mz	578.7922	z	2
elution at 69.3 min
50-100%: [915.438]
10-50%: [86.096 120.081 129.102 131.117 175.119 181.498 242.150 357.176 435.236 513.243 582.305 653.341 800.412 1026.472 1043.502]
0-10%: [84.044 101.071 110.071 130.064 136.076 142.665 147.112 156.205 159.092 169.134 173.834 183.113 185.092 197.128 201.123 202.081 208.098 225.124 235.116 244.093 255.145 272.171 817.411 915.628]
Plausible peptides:
* IQDFAFYPR (secure)
Formula: C56H77N13O14; Backbone bonds with an ion: 8 of 8; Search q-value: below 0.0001; Protein match: Chorein N-terminal domain-containing protein (TGME49_306020, S8F1T0); Residues whose order the peaks leave open: none
Assignments: imm(Q-17) at 84.04, imm(L/I) at 86.10, imm(Q) at 101.07, imm(F) at 120.08, imm(Y) at 136.08, y1 at 175.12, b2-17 at 225.12, b2 at 242.15, internal QD at 244.09, y2-17 at 255.15, y2 at 272.17, b3 at 357.18, y3 at 435.24, y8-18(2+) at 513.24, y4 at 582.31, y5 at 653.34, y6 at 800.41, y7 at 915.44, y8-17 at 1026.47, y8 at 1043.50

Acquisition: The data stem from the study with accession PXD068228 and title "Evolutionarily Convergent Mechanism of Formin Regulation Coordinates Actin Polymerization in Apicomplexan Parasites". The sample was sourced from Toxoplasma gondii ME49. Sample conditions: strain: ME49; extract: in-gel tryptic digest. Cleavage enzyme: trypsin. Acquired on Orbitrap Eclipse.